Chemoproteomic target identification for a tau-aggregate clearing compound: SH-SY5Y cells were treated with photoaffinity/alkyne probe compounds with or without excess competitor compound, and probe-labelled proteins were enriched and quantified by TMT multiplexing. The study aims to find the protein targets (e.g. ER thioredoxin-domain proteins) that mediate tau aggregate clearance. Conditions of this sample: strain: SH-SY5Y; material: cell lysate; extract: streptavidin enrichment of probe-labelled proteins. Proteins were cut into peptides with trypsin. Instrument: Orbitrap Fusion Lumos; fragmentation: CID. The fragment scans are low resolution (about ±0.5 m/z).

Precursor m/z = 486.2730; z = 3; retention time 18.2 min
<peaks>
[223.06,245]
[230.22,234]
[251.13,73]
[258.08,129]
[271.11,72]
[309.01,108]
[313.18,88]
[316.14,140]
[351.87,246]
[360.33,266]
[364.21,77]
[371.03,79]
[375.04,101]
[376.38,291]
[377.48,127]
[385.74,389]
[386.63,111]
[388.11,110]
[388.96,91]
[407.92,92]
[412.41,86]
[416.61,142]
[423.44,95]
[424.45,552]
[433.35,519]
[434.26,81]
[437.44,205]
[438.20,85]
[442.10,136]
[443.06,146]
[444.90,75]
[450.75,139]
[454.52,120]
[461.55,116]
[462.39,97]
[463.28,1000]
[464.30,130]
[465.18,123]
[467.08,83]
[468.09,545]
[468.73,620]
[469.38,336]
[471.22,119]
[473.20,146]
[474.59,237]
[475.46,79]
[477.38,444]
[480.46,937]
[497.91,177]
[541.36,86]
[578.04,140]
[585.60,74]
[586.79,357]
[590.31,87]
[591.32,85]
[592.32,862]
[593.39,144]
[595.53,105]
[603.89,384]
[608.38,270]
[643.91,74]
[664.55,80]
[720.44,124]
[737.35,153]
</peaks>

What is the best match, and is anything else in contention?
{"SYK[+229.1629]EQESK[+229.1629]": "99%"}

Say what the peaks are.
- y2, 463.28
- p-18^3+, 480.46
- y3, 592.32
- b5^2+, 433.35
- y6^2+, 603.89
- y1, 376.38
- b3, 608.38
- a2, 223.06
- b6^2+, 497.91
- b4, 737.35
- y3 iso1, 593.39
- y2 iso1, 464.30
- y4, 720.44
- b3-18, 590.31
- b7^2+, 541.36
- b2, 251.13

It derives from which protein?
DNA-directed RNA polymerase II subunit RPB2 (POLR2B, P30876), residues 813 to 820.

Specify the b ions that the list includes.
b2, b3, b4, b5, b6 and b7.

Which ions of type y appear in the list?
y1, y2, y3, y4 and y6.